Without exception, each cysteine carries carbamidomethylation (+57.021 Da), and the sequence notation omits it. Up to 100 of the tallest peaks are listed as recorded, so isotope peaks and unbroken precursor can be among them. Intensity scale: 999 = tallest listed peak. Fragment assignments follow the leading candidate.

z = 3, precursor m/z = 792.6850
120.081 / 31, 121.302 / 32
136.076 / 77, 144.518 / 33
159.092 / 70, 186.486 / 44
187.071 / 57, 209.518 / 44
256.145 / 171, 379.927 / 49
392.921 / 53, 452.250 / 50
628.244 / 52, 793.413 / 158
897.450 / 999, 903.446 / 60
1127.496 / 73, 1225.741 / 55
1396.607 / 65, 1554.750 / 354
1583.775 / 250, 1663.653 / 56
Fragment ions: 897.450 = y8; 136.076 = immonium Y; 159.092 = immonium W; 187.071 = b2; 452.250 = y4; 120.081 = immonium F
Candidate: GESTDGSGVEYNPWPSFNFTGK
Confidence: 60%
Alternative assignments: something else - 40%
Observed mass: 2375.033 Da

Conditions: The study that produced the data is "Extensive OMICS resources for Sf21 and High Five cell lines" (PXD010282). Species in the dataset: Spodoptera frugiperda and Trichoplusia ni. Sample conditions: strain: High Five; material: cells; extract: tryptic peptides, high pH reversed-phase prefractionated; method: MaxQuant Andromeda peak list, HCD FTMS. Enzyme: trypsin. Fragment m/z values are singly charged equivalents where a charge could be assigned, and as recorded otherwise.